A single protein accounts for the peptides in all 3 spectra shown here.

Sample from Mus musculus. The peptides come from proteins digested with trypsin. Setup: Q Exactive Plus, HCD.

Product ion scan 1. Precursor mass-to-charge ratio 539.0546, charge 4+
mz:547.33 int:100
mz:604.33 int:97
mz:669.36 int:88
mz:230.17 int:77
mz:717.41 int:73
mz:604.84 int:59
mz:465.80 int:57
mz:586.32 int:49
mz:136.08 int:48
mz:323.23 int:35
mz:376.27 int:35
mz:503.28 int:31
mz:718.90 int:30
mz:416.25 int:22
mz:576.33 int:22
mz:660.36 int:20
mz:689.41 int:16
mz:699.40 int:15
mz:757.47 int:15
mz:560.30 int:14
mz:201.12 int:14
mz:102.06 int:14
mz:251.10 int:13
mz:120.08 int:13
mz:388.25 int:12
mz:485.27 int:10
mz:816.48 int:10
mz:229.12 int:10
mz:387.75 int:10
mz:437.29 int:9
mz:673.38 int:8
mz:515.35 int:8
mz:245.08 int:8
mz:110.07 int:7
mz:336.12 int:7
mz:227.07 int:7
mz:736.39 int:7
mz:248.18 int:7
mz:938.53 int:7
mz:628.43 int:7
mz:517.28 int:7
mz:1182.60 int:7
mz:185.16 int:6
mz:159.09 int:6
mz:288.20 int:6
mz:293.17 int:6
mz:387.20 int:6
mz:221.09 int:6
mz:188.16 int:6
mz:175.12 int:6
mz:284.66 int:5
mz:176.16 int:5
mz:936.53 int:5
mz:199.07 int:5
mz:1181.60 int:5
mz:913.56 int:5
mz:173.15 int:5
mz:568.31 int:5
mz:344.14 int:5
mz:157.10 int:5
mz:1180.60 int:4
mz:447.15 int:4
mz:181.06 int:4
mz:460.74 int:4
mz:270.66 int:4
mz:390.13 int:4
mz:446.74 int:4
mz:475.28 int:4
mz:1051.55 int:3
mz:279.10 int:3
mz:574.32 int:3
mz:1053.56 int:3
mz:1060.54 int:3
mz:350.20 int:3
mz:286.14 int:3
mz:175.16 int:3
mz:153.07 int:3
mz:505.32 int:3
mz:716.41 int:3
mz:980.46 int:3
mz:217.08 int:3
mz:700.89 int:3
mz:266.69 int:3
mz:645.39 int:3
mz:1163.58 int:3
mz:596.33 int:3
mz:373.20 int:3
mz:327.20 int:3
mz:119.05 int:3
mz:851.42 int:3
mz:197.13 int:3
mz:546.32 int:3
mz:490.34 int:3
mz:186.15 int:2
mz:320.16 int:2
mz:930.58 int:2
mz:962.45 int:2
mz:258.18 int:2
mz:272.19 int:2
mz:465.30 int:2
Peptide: [TMT6plex]-WSTLVEDYGVELRK[TMT6plex] (99%)
Annotation: 102.06: immonium E; 136.08: immonium Y; 157.10: int GV; 159.09: immonium W; 201.12: int VE-CO; 217.08: int ED-CO; 221.09: int YG; 227.07: int ED-H2O; 229.12: int VE; 230.17: cleaved tag; 245.08: int ED; 251.10: int DY-CO; 258.18: y(2)-NH3++; 266.69: y(2)++; 279.10: int DY; 286.14: int GVE; 320.16: int YGV; 323.23: y(3)++; 336.12: int DYG; 344.14: int VED; 376.27: y(1); 387.75: y(4)++; 388.25: a(1); 416.25: b(1); 437.29: y(5)++; 465.80: y(6)++; 475.28: a(2); 485.27: b(2)-H2O; 503.28: b(2); 515.35: y(2)-NH3; 547.33: y(7)++; 576.33: a(3); 586.32: b(3)-H2O; 596.33: y(8)-NH3++; 604.33: b(3); 604.84: y(8)++; 628.43: y(3)-NH3; 660.36: y(9)-H2O++; 669.36: y(9)++; 689.41: a(4); 699.40: b(4)-H2O; 717.41: b(4); 718.90: y(10)++; 757.47: y(4)-NH3; 816.48: b(5); 913.56: y(6)-NH3; 930.58: y(6); 1060.54: b(7)

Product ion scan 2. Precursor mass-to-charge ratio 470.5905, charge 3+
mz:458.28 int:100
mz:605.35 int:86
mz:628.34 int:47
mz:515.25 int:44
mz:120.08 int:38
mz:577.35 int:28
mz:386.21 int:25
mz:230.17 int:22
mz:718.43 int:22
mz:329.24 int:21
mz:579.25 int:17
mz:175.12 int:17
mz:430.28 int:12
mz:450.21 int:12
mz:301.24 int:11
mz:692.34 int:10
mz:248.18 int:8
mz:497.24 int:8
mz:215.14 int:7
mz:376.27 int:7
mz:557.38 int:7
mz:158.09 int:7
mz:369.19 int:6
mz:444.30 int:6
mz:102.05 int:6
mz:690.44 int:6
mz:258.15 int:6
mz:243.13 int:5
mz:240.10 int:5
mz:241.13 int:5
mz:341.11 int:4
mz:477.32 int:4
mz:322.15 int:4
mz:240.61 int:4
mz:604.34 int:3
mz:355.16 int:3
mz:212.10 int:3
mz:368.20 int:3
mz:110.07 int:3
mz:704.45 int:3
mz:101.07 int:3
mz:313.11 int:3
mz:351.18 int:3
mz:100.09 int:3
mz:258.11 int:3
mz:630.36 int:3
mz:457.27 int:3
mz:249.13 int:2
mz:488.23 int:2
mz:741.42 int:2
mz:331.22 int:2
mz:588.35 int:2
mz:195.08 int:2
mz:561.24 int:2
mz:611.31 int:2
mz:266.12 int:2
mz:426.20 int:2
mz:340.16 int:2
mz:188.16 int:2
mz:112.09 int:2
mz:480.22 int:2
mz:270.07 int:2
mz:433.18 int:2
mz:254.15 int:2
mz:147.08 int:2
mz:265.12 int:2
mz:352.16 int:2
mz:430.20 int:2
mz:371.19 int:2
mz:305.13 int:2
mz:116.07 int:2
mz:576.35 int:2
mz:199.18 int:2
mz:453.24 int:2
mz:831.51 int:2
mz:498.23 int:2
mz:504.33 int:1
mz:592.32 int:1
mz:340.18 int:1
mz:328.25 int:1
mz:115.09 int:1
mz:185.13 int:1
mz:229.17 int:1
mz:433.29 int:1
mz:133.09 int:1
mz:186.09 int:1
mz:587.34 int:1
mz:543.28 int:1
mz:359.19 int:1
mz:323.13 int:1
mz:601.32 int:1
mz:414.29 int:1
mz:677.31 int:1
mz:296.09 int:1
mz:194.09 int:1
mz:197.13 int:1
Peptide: [TMT6plex]-VEFILEQM[Oxidation]R (99%)
Annotation: 101.07: immonium Q; 102.05: immonium E; 112.09: immonium R-NH3; 120.08: immonium F; 158.09: y(1)-NH3; 175.12: y(1); 215.14: int LE-CO; 230.17: cleaved tag; 240.10: int EQ-H2O; 243.13: int LE; 258.11: int EQ; 258.15: y(2)-CH4SO; 301.24: a(1); 305.13: y(2)-NH3; 322.15: y(2); 329.24: b(1); 371.19: int LEQ; 386.21: y(3)-CH4SO; 430.28: a(2); 433.18: y(3)-NH3; 450.21: y(3); 458.28: b(2); 515.25: y(4)-CH4SO; 561.24: y(4)-H2O; 577.35: a(3); 579.25: y(4); 587.34: b(3)-H2O; 605.35: b(3); 628.34: y(5)-CH4SO; 690.44: a(4); 692.34: y(5); 718.43: b(4); 741.42: y(6)-CH4SO; 831.51: b(5)

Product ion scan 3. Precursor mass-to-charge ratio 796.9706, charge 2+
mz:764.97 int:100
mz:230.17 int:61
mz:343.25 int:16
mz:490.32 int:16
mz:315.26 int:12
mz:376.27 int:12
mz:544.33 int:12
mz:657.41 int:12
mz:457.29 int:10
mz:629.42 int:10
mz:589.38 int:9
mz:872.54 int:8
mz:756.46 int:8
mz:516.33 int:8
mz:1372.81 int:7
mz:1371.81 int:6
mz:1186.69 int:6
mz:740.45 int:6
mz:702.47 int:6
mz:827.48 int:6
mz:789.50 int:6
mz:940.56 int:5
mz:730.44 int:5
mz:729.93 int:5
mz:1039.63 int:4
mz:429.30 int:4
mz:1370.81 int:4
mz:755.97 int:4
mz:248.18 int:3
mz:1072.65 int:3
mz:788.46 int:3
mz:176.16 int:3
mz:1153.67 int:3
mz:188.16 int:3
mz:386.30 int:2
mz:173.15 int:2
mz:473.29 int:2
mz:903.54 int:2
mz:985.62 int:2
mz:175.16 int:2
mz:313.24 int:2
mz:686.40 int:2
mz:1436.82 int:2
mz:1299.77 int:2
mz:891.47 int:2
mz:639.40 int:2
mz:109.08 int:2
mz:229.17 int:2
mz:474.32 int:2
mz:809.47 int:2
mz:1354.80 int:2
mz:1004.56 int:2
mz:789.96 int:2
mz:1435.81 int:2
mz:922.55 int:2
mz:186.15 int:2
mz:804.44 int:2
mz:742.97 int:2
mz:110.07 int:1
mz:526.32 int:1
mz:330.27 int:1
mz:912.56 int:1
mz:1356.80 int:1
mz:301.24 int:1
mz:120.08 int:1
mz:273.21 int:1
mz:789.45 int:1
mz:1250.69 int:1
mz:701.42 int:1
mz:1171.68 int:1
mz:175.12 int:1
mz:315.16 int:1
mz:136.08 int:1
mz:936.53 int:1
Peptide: [TMT6plex]-LNSLM[Oxidation]SLVNK[TMT6plex] (99%)
Annotation: 230.17: cleaved tag; 315.16: int NSL; 315.26: a(1); 343.25: b(1); 376.27: y(1); 429.30: a(2); 457.29: b(2); 473.29: y(2)-NH3; 490.32: y(2); 516.33: a(3); 526.32: b(3)-H2O; 544.33: b(3); 589.38: y(3); 629.42: a(4); 639.40: b(4)-H2O; 657.41: b(4); 702.47: y(4); 740.45: b(5)-CH4SO; 764.97: precursor-CH4SO++; 788.46: precursor-NH3++; 789.50: y(5); 804.44: b(5); 827.48: b(6)-CH4SO; 872.54: y(6)-CH4SO; 891.47: b(6); 936.53: y(6); 940.56: b(7)-CH4SO; 985.62: y(7)-CH4SO; 1004.56: b(7); 1039.63: b(8)-CH4SO; 1072.65: y(8)-CH4SO; 1153.67: b(9)-CH4SO; 1186.69: y(9)-CH4SO; 1250.69: y(9)

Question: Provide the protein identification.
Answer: 26S proteasome non-ATPase regulatory subunit 12 (Psmd12, Q9D8W5).

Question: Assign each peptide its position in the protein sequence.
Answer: VEFILEQMR (183-191), WSTLVEDYGVELRK (317-330), LNSLMSLVNK (432-441).

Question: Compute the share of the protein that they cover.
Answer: 33 of 456 residues covered (7%).